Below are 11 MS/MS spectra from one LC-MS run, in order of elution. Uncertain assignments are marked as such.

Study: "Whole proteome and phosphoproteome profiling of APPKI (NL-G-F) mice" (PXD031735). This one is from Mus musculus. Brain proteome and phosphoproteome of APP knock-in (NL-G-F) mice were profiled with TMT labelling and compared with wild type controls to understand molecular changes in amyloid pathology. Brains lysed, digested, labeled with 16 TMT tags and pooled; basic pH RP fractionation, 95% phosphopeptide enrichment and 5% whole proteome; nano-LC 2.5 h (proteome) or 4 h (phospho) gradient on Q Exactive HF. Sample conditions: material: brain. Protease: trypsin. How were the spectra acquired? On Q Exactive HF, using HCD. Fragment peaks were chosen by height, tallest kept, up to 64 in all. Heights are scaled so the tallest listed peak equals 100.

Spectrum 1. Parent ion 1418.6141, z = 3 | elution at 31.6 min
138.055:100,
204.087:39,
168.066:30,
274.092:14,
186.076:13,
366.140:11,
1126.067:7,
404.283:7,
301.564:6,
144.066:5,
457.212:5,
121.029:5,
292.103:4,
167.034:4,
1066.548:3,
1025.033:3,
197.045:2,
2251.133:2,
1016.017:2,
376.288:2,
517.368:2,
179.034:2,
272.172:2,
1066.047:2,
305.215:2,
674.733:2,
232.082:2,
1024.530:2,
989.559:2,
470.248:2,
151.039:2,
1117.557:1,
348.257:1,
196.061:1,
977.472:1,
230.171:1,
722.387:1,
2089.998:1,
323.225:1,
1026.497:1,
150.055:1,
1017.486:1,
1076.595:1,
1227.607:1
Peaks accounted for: 470.248 -> y(4), 404.283 -> b(1), 517.368 -> b(2), 989.559 -> b(6), 1076.595 -> b(7), 376.288 -> a(1), 138.055 -> HexNAc fragment oxonium, 144.066 -> HexNAc fragment oxonium, 168.066 -> HexNAc-2H2O oxonium, 186.076 -> HexNAc-H2O oxonium, 204.087 -> HexNAc oxonium, 274.092 -> NeuAc-H2O oxonium, 292.103 -> NeuAc oxonium, 366.140 -> HexHexNAc oxonium, 1024.530 -> Y0²⁺, 1126.067 -> Y1²⁺, 1227.607 -> Y2²⁺, 2251.133 -> Y1, 305.215 -> intact tag, 1025.033 -> Y0²⁺ M+1
Rank 1: (tmtpro)-VLTNQESPYQN(HexNAc4Hex5NeuAc2)HTGR as its M+1 isotope [90%]
Formula: C165[13C]7H275N31[15N]2O90
From protein: Complement C1q subcomponent subunit A (C1qa, P98086)
Taxon: Mus musculus
Observed mass: 4252.820 Da (M+1 peak)
Residues the ladder does not order: T3-E6, P8-N11, H12-R15

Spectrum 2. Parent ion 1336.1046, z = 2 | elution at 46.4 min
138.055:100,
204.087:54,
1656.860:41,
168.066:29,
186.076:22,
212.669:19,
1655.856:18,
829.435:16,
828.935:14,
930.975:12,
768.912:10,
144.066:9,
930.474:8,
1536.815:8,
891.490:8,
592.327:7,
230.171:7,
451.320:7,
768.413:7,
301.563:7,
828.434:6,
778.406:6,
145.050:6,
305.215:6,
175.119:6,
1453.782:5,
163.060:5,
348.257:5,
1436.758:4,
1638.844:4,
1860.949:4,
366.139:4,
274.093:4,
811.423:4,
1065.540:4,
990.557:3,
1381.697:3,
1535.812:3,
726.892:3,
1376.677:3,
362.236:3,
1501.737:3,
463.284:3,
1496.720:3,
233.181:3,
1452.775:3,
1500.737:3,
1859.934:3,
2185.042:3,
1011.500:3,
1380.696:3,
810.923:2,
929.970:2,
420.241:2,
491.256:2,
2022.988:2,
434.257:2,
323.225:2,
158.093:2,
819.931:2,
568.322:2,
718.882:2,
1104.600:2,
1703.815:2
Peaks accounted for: 175.119 -> y(1), 362.236 -> b(1), 463.284 -> b(2), 592.327 -> b(3), 778.406 -> b(4), 891.490 -> b(5), 990.557 -> b(6), 1104.600 -> b(7), 158.093 -> y(1)-NH3, 138.055 -> HexNAc fragment oxonium, 144.066 -> HexNAc fragment oxonium, 168.066 -> HexNAc-2H2O oxonium, 186.076 -> HexNAc-H2O oxonium, 204.087 -> HexNAc oxonium, 366.139 -> HexHexNAc oxonium, 726.892 -> Y0²⁺, 828.434 -> Y1²⁺, 929.970 -> Y2²⁺, 1452.775 -> Y0, 1655.856 -> Y1, 305.215 -> intact tag, 828.935 -> Y1²⁺ M+1, 829.435 -> Y1²⁺ M+2, 930.474 -> Y2²⁺ M+1, 930.975 -> Y2²⁺ M+2, 1453.782 -> Y0 M+1, 1656.860 -> Y1 M+1
Rank 1: (tmtpro)-GTEWLVN(HexNAc2Hex5)SSR as its M+2 isotope [90%]
Formula: C103[13C]7H178N18[15N]2O55
From protein: Contactin-1 (Cntn1, P12960)
Taxon: Mus musculus
Observed mass: 2670.195 Da (M+2 peak)
Residues the ladder does not order: none

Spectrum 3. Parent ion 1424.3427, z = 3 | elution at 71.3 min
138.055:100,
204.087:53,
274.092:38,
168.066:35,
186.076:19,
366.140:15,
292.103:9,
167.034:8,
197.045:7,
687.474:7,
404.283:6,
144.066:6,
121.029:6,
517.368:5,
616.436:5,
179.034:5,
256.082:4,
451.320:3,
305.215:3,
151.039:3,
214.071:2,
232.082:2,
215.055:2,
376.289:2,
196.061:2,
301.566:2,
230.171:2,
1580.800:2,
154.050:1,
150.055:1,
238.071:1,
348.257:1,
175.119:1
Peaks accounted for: -
Rank 1: no confident match
Observed mass: 4270.006 Da

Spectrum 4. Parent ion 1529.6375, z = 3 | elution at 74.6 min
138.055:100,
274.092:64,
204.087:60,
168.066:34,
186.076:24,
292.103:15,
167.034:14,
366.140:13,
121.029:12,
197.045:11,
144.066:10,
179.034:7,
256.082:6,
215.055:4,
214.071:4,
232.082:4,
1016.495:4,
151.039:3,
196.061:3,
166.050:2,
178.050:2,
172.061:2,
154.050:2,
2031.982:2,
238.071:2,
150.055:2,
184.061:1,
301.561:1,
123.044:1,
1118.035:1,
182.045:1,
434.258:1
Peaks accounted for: -
Rank 1: no confident match
Observed mass: 4585.891 Da

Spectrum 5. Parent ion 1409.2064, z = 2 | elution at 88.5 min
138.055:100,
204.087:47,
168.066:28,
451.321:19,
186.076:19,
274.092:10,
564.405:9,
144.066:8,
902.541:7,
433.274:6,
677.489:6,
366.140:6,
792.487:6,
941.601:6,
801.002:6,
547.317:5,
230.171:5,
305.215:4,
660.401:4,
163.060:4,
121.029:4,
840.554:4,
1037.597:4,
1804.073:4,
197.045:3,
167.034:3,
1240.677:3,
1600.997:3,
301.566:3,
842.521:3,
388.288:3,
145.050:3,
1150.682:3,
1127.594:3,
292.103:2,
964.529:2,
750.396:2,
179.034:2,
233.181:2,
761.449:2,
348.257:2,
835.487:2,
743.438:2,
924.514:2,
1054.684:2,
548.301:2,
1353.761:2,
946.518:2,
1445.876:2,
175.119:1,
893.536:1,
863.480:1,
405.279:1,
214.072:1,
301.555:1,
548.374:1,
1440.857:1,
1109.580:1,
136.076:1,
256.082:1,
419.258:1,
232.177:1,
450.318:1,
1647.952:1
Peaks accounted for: 451.321 -> y(1), 564.405 -> y(2), 677.489 -> y(3), 840.554 -> y(4), 941.601 -> y(5), 1054.684 -> y(6), 433.274 -> b(1), 547.317 -> b(2), 660.401 -> b(3), 761.449 -> b(4), 924.514 -> b(5), 1037.597 -> b(6), 1150.682 -> b(7), 743.438 -> b(4)-H2O, 405.279 -> a(1), 138.055 -> HexNAc fragment oxonium, 144.066 -> HexNAc fragment oxonium, 168.066 -> HexNAc-2H2O oxonium, 186.076 -> HexNAc-H2O oxonium, 204.087 -> HexNAc oxonium, 366.140 -> HexHexNAc oxonium, 801.002 -> Y0²⁺, 902.541 -> Y1²⁺, 1600.997 -> Y0, 1804.073 -> Y1, 136.076 -> Imm-Y, 305.215 -> intact tag
Rank 1: (tmtpro)-QNITYLLK(tmtpro) with an N-glycan of about 1216 Da, composition not settled [90%]
Observed mass: 2816.398 Da

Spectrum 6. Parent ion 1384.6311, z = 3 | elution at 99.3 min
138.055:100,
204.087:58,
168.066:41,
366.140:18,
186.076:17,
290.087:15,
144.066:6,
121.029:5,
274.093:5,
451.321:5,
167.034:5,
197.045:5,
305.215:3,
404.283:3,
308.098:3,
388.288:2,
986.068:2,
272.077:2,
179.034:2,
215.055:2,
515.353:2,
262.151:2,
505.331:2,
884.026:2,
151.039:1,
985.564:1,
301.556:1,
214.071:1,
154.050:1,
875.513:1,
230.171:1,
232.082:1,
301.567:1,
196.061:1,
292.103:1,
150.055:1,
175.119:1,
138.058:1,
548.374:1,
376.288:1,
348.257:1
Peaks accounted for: 451.321 -> y(1), 404.283 -> b(1), 505.331 -> b(2), 376.288 -> a(1), 138.055 -> HexNAc fragment oxonium, 144.066 -> HexNAc fragment oxonium, 168.066 -> HexNAc-2H2O oxonium, 186.076 -> HexNAc-H2O oxonium, 204.087 -> HexNAc oxonium, 274.093 -> NeuAc-H2O oxonium, 290.087 -> NeuGc-H2O oxonium, 292.103 -> NeuAc oxonium, 308.098 -> NeuGc oxonium, 366.140 -> HexHexNAc oxonium, 884.026 -> Y0²⁺, 985.564 -> Y1²⁺, 305.215 -> intact tag, 986.068 -> Y1²⁺ M+1
Rank 1: (tmtpro)-VTINNWVAN(HexNAc4Hex6NeuAc1NeuGc1)K(tmtpro) as its M+2 isotope [90%]
Formula: C158[13C]14H279N23[15N]4O88
From protein: Antithrombin-III (Serpinc1, P32261)
Taxon: Mus musculus
Observed mass: 4150.871 Da (M+2 peak)
Residues the ladder does not order: I3-N9

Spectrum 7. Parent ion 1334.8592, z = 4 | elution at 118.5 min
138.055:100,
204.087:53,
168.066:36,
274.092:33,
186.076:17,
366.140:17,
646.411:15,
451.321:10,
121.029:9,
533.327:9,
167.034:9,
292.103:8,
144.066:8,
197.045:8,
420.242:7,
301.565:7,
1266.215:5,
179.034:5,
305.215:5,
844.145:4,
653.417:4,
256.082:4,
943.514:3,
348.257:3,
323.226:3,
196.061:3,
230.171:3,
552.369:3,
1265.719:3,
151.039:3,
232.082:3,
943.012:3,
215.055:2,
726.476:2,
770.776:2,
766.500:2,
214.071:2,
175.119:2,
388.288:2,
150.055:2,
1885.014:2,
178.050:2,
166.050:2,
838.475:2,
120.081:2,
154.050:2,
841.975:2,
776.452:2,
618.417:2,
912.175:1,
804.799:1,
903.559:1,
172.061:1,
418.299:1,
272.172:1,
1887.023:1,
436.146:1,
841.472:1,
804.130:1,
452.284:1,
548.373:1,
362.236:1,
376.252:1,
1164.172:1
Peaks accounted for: 451.321 -> y(1), 552.369 -> y(2), 653.417 -> y(3), 766.500 -> y(4), 903.559 -> y(5), 452.284 -> y(5)²⁺, 841.472 -> y(12)²⁺, 420.242 -> b(1), 533.327 -> b(2), 646.411 -> b(3), 618.417 -> a(3), 138.055 -> HexNAc fragment oxonium, 144.066 -> HexNAc fragment oxonium, 168.066 -> HexNAc-2H2O oxonium, 186.076 -> HexNAc-H2O oxonium, 204.087 -> HexNAc oxonium, 274.092 -> NeuAc-H2O oxonium, 292.103 -> NeuAc oxonium, 366.140 -> HexHexNAc oxonium, 776.452 -> Y0³⁺, 844.145 -> Y1³⁺, 1164.172 -> Y0²⁺, 1265.719 -> Y1²⁺, 120.081 -> Imm-F, 305.215 -> intact tag, 841.975 -> y(12)²⁺ M+1, 1266.215 -> Y1²⁺ M+1
Rank 1: (tmtpro)-DLIPPHVNFSHLTTK(tmtpro) with an N-glycan of about 3009 Da, composition not settled [90%]
Observed mass: 5335.408 Da

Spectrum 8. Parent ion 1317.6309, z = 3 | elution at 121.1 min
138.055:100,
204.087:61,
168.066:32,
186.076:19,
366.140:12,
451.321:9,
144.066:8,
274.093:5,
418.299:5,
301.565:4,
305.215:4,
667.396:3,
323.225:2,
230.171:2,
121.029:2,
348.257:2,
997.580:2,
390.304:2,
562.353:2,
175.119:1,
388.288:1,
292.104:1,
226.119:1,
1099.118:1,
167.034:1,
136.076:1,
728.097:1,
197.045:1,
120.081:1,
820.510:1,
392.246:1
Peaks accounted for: 451.321 -> y(1), 667.396 -> y(3), 418.299 -> b(1), 820.510 -> b(5), 562.353 -> y(2)-H2O, 390.304 -> a(1), 138.055 -> HexNAc fragment oxonium, 144.066 -> HexNAc fragment oxonium, 168.066 -> HexNAc-2H2O oxonium, 186.076 -> HexNAc-H2O oxonium, 204.087 -> HexNAc oxonium, 274.093 -> NeuAc-H2O oxonium, 292.104 -> NeuAc oxonium, 366.140 -> HexHexNAc oxonium, 997.580 -> Y0²⁺, 1099.118 -> Y1²⁺, 120.081 -> Imm-F, 305.215 -> intact tag
Rank 1: (tmtpro)-ISTLTFFN(HexNAc5Hex4NeuAc1)VSEK(tmtpro) as its M+2 isotope [90%]
Formula: C155[13C]14H272N22[15N]4O79
From protein: Opioid binding protein/cell adhesion molecule-like (Opcml, G5E8G3)
Taxon: Mus musculus
Observed mass: 3949.871 Da (M+2 peak)
Residues the ladder does not order: S2-T5, F6-V9, S10-E11

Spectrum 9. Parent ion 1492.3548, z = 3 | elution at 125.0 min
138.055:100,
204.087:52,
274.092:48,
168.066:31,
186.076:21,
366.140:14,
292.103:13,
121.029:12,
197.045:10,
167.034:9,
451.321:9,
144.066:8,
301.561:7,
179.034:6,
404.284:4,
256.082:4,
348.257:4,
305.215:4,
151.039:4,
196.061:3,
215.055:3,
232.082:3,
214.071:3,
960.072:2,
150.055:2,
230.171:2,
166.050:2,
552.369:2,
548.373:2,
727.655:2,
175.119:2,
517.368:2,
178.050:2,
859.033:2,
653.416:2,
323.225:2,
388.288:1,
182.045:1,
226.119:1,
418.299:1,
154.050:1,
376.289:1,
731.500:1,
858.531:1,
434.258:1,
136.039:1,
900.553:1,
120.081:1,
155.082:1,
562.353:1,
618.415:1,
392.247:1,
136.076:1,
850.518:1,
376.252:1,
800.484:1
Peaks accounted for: 451.321 -> y(1), 552.369 -> y(2), 653.416 -> y(3), 800.484 -> y(4), 404.284 -> b(1), 517.368 -> b(2), 618.415 -> b(3), 731.500 -> b(4), 376.289 -> a(1), 138.055 -> HexNAc fragment oxonium, 144.066 -> HexNAc fragment oxonium, 168.066 -> HexNAc-2H2O oxonium, 186.076 -> HexNAc-H2O oxonium, 204.087 -> HexNAc oxonium, 274.092 -> NeuAc-H2O oxonium, 292.103 -> NeuAc oxonium, 366.140 -> HexHexNAc oxonium, 858.531 -> Y0²⁺, 960.072 -> Y1²⁺, 120.081 -> Imm-F, 305.215 -> intact tag, 859.033 -> Y0²⁺ M+1
Rank 1: (tmtpro)-VLTLANFTTK(tmtpro), glycosylated (about 2758 Da of glycan, composition uncertain), taking the precursor as the M+1 isotope peak [90%]
Observed mass: 4474.043 Da

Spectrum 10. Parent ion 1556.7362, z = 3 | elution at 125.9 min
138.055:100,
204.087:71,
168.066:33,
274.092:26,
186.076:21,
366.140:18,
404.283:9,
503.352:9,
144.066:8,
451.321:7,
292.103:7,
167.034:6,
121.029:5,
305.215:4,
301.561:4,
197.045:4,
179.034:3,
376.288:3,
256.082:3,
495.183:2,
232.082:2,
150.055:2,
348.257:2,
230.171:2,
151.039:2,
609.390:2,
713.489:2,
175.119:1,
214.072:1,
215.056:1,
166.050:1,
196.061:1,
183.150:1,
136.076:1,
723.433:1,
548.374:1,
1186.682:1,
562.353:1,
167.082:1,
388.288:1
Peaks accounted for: -
Rank 1: not identified
Observed mass: 4667.187 Da

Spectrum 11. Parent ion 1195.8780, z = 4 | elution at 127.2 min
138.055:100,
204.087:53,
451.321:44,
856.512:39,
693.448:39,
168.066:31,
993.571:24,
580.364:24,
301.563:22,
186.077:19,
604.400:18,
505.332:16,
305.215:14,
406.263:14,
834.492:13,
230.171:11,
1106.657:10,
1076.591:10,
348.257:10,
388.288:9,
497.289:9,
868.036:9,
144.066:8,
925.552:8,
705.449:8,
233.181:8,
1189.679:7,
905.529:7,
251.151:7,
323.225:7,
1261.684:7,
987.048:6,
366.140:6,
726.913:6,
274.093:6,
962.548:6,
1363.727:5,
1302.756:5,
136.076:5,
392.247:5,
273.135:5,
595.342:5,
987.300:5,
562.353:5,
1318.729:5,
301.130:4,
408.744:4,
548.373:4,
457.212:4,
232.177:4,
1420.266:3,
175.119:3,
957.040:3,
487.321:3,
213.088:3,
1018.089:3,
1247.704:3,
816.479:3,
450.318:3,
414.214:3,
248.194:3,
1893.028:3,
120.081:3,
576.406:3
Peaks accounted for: -
Rank 1: none found
Observed mass: 4779.483 Da